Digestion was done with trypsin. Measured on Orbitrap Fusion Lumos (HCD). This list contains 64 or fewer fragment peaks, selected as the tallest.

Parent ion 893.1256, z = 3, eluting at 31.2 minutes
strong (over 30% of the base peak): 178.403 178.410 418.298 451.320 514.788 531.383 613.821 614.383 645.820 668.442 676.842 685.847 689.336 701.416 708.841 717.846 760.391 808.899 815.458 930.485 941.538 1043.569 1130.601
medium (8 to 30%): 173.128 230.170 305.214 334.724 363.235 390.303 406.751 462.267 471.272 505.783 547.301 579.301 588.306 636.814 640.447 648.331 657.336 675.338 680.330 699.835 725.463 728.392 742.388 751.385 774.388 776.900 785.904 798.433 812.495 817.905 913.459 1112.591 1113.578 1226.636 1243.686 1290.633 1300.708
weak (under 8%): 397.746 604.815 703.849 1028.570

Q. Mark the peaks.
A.
- 451.32: y1
- 614.38: y2
- 701.42: y3
- 815.46: y4
- 930.49: y5
- 1043.57: y6
- 1130.60: y7
- 1243.69: y8
- 1300.71: y9
- 418.30: b1
- 531.38: b2
- 668.44: b3
- 334.72: b3^2
- 725.46: b4
- 363.24: b4^2
- 812.50: b5
- 406.75: b5^2
- 941.54: b6
- 471.27: b6^2
- 1028.57: b7
- 514.79: b7^2
- 588.31: b8^2
- 1290.63: b9
- 645.82: b9^2
- 689.34: b10^2
- 717.85: b11^2
- 774.39: b12^2
- 817.91: b13^2
- 798.43: y4-NH3
- 913.46: y5-NH3
- 1112.59: y7-H2O
- 1113.58: y7-NH3
- 397.75: b5-H2O^2
- 462.27: b6-H2O^2
- 505.78: b7-H2O^2
- 579.30: b8-H2O^2
- 1226.64: b9-CH4SO
- 636.81: b9-H2O^2
- 680.33: b10-H2O^2
- 708.84: b11-H2O^2
- 808.90: b13-H2O^2
- 390.30: a1
- 640.45: a3
- 305.21: tag ion

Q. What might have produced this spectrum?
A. (+304.21)-IIHGSESM(+15.99)DSGISLDNSYK(+304.21), 99%